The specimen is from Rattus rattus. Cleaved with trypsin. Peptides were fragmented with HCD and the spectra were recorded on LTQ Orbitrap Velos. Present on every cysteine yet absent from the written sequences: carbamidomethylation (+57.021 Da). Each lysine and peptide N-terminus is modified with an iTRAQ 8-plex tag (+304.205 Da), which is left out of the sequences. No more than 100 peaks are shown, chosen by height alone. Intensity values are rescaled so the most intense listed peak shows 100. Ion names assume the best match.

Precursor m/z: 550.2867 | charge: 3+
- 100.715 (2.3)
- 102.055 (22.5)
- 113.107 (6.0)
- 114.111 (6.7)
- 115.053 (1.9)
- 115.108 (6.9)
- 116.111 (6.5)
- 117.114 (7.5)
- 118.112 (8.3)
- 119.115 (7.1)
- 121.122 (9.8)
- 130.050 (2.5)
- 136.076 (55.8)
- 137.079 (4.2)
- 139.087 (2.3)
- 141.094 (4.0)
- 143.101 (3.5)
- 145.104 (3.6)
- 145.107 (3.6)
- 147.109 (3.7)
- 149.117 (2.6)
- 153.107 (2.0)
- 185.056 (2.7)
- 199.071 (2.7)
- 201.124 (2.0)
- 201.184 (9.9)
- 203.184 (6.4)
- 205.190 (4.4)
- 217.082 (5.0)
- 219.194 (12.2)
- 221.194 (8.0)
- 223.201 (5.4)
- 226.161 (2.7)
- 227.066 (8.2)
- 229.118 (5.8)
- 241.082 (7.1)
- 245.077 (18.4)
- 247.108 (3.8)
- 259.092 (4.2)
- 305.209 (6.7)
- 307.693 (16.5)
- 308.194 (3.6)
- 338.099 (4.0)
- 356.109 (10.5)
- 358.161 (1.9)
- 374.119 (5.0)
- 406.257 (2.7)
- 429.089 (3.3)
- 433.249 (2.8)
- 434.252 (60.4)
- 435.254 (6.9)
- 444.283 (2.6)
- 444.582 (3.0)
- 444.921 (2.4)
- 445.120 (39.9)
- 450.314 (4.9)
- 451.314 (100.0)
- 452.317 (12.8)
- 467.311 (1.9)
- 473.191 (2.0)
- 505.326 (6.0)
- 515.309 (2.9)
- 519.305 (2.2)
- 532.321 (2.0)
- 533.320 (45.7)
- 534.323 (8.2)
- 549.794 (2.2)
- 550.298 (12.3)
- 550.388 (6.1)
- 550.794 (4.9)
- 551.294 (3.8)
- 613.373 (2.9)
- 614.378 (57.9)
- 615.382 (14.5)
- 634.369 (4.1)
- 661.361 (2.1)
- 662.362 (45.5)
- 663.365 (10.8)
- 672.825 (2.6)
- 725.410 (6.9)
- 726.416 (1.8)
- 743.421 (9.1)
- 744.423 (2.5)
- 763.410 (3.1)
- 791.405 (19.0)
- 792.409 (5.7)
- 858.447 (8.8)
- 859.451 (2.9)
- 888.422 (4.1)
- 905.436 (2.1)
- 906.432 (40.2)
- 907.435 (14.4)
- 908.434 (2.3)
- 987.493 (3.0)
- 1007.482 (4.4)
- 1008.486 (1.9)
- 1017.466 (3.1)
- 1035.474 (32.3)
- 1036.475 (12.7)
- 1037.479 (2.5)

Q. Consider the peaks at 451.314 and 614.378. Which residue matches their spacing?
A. The match is tyrosine (Y): gap 163.064, residue mass 163.063.

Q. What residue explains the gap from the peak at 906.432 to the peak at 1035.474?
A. They sit 129.042 apart, and that matches glutamate (E) (residue mass 129.043).

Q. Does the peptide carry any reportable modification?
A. No, none to report.

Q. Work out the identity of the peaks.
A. y1 +K = 451.314 | y1++ = 226.161 | y2 +Y = 614.378 | y2++ = 307.693 | y3 +E = 743.421 | y4 +D = 858.447 | y5 +E = 987.493 | b1 +E = 434.252 | b2 +V = 533.320 | b3 +E = 662.362 | b4 +E = 791.405 | b5 +D = 906.432 | b6 +E = 1035.474 | y3-H2O = 725.410 | b2-H2O = 515.309 | b5-H2O = 888.422 | b6-H2O = 1017.466 | a1 = 406.257 | a2 = 505.326 | a3 = 634.369 | a4 = 763.410 | a6 = 1007.482 | int(VE-CO) = 201.124 | int(ED-CO) = 217.082 | int(ED-H2O) = 227.066 | int(VE) = 229.118 | int(EE-H2O) = 241.082 | int(ED) = 245.077 | int(EE) = 259.092 | int(EED-H2O) = 356.109 | int(VEE) = 358.161 | int(EED) = 374.119 | int(VEED) = 473.191 | imm E = 102.055 | imm Y = 136.076 | intact tag = 305.209 | reporter = 113.107 | reporter = 114.111 | reporter = 115.108 | reporter = 116.111 | reporter = 117.114 | reporter = 118.112 | reporter = 119.115 | reporter = 121.122 | imm Y iso1 = 137.079 | y2++ iso1 = 308.194 | b1 iso1 = 435.254 | y1 iso1 = 452.317 | b2 iso1 = 534.323 | y2 iso1 = 615.382 | b3 iso1 = 663.365 | y3-H2O iso1 = 726.416 | y3 iso1 = 744.423 | b4 iso1 = 792.409 | y4 iso1 = 859.451 | b5 iso1 = 907.435 | b5 iso2 = 908.434 | a6 iso1 = 1008.486 | b6 iso1 = 1036.475 | b6 iso2 = 1037.479

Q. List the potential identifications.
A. {"EVEEDEYK": 0.99}

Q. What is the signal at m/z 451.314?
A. Peak at m/z 451.314, assigned y1: the last residue (K), charge 1+.

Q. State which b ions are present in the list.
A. b1, b2, b3, b4, b5 and b6.